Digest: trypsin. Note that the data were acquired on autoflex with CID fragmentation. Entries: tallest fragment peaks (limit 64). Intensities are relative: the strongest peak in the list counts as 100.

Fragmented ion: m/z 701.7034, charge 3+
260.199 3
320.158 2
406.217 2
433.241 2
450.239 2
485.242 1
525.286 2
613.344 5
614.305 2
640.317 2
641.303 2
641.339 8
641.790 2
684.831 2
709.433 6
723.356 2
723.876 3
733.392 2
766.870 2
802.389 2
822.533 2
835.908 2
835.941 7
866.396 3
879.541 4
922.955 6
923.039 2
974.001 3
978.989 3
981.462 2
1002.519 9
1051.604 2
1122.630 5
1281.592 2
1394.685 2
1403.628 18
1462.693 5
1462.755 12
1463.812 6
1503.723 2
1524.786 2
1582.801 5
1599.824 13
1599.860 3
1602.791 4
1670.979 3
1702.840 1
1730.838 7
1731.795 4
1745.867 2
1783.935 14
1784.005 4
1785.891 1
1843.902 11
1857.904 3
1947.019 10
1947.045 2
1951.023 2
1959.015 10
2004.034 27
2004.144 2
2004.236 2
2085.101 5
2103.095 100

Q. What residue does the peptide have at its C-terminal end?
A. Lysine [K].

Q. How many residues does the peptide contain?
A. A total of 19 residues.

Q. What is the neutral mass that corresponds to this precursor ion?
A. Mass (neutral) 2102.088 Da, computed as (m/z − 1.00728) × 3.

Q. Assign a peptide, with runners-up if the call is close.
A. VGYIAHPNEAD[+57.0215]GLHAQLLK, probability 0.90

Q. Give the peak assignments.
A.
260.20,y2
320.16,b3
433.24,b4
613.34,a6
641.30,b12^2
641.34,b6
709.43,y6
822.53,y7
835.94,y15^2
879.54,y8
974.00,y17^2
978.99,b18^2
981.46,b9
1002.52,y18^2
1051.60,y9
1122.63,y10
1281.59,b12
1394.69,b13
1462.76,y13
1582.80,y14-NH3
1599.82,y14
1602.79,b15
1702.84,a16
1730.84,b16
1783.94,y16
1843.90,b17
1947.02,y17
2004.03,y18
2103.10,parent

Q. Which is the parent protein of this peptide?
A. Os01g0178000 protein (P0509B06.2-1, A2ZPW5), residues 242 to 260 (shared; other genes: 1).

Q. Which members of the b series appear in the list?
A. b3, b4, b6, b9, b12, b13, b15, b16, b17 and b18.

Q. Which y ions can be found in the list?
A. y2, y6, y7, y8, y9, y10, y13, y14, y15, y16, y17 and y18.

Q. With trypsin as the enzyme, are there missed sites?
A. No, none.